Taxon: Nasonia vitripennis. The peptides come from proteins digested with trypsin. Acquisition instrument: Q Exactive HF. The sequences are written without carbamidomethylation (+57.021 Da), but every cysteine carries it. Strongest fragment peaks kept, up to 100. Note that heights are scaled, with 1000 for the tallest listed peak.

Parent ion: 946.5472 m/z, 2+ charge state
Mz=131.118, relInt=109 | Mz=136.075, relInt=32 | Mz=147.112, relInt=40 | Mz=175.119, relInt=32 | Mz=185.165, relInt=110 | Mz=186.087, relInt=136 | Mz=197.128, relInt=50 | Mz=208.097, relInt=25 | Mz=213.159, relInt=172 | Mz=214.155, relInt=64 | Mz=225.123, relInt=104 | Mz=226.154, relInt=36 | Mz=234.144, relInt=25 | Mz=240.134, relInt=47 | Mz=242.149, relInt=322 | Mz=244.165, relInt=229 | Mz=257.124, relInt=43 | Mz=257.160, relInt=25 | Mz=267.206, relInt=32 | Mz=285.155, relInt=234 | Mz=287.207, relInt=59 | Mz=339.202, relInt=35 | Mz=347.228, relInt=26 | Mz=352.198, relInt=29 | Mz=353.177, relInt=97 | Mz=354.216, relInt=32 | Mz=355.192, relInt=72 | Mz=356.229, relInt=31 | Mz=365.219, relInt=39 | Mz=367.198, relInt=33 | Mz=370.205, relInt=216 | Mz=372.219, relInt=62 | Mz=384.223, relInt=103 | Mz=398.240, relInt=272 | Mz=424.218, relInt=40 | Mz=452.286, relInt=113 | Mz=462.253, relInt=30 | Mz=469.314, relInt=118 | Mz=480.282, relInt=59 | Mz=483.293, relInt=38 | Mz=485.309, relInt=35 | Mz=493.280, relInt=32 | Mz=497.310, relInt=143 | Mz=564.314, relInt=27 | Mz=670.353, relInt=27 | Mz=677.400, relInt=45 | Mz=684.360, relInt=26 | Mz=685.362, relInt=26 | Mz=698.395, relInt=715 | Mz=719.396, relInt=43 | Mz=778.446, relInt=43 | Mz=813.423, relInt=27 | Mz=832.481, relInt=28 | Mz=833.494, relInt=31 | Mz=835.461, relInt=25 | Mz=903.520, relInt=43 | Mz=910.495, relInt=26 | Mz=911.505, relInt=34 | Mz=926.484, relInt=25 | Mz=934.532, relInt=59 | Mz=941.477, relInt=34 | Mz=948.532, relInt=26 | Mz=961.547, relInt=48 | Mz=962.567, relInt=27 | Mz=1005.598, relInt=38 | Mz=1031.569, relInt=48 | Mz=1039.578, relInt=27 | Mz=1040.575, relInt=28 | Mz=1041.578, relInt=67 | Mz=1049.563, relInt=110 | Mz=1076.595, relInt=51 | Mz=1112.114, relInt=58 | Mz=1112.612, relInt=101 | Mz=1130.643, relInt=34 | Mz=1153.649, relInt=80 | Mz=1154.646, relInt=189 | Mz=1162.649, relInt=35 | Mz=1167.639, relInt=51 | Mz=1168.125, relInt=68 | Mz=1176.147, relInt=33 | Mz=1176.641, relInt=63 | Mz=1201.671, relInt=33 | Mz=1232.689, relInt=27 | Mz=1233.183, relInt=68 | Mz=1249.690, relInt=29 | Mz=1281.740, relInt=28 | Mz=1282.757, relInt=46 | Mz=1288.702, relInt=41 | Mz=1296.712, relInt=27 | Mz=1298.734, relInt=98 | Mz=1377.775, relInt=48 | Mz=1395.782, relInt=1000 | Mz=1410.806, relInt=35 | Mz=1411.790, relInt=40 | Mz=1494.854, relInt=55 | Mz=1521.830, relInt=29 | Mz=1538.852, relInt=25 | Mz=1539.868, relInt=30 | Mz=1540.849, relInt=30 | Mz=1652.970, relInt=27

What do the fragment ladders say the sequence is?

Precursor m/z = 946.5472, charge = 2+, neutral mass = 1891.080 Da.

y series read C-terminus first; origin at water plus a proton (19.018):
y1 147.112: +128.094 = K
y2 234.144: +87.032 = S
y3 347.228: +113.084 = L/I
y4 462.253: +115.025 = D
y 719.396: +257.143 = a gap that fits E + K, or R + T (order open)
y 832.481: +113.085 = L/I
y 903.520: +71.039 = A
y 1031.569: +128.049 = Q
y 1130.643: +99.074 = V
y 1201.671: +71.028 = A
y 1298.734: +97.063 = P
y 1395.782: +97.048 = P
y 1494.854: +99.072 = V
How far from the last y ion to MH+? 397.23 = a gap of unknown composition

Take a proton (1.007) as the start and read the b series from the N-terminus:
b2 213.159: +212.152 = a gap that fits L/I + V (order open)
b4 398.240: +185.081 = a gap that fits A + N, or G + Q (order open)
b5 497.310: +99.070 = V

The steps fix (212.152 Da)(185.081 Da)VPPAVQAL(257.143 Da)DLSK, where a mass stands for residues that they leave open. Leu and Ile weigh the same, so both are written L.

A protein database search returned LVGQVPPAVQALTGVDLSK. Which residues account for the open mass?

- LV: calculated 212.152, observed 212.152
- GQ: calculated 185.080, observed 185.081
- TGV: calculated 257.138, observed 257.143
Its calculated mass is 1891.078 Da, and the precursor gives 1891.080.

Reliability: very strong
Fragment annotation: y1 (147.112), y2 (234.144), y3 (347.228), y4 (462.253), y7 (719.396), y8 (832.481), y9 (903.520), y10 (1031.569), y11 (1130.643), y12 (1201.671), y13 (1298.734), y14 (1395.782), y14 2+ (698.395), y15 (1494.854), b2 (213.159), b4 (398.240), b5 (497.310), y11-H2O (1112.612), y14-H2O (1377.775), b5-NH3 (480.282), a2 (185.165), a5 (469.314), GQ internal (186.087), VP internal (197.128), VGQ internal (285.155), VPPA internal (365.219), AVQA internal (370.205), VGQV internal (384.223), PPAVQA internal (564.314)